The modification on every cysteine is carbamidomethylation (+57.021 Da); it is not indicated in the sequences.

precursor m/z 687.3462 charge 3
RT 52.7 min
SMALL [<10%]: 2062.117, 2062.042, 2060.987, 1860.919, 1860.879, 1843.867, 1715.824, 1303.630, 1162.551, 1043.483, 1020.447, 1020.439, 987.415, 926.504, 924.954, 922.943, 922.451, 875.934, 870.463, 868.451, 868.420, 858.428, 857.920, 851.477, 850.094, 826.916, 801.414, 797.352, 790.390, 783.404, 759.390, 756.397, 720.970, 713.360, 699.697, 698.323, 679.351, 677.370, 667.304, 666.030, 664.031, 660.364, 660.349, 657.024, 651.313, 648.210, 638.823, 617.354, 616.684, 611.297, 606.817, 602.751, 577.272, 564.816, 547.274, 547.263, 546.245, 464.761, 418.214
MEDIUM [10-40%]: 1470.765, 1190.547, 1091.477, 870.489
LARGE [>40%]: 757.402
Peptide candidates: {"FFISHGTDDAVIPLEWGR": "99%"}
Modifications: none
Chemical formula: C96H138N24O27
Bonds covered: 10 of 17
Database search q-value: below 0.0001
Observed mass: 2059.017 Da
Order not fixed by the main ion series: F1-I3, H5-T7, W16-R18
Fragment matches: 418.214: y3, 546.245: b10++, 547.263: y4, 660.349: y5, 757.402: y6, 783.404: y14++, 790.390: b7, 826.916: y15++, 870.489: y7, 1020.439: b9, 1091.477: b10, 1162.551: a11, 1190.547: b11, 1303.630: b12

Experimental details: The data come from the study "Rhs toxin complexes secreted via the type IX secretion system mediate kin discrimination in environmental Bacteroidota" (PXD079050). The origin of the sample is Chryseobacterium nematophagum. Sample conditions: material: culture supernatant (secreted proteins); time: overnight culture; extract: TCA precipitation. The enzyme used for digestion was trypsin. Mass spectrometer used: timsTOF HT.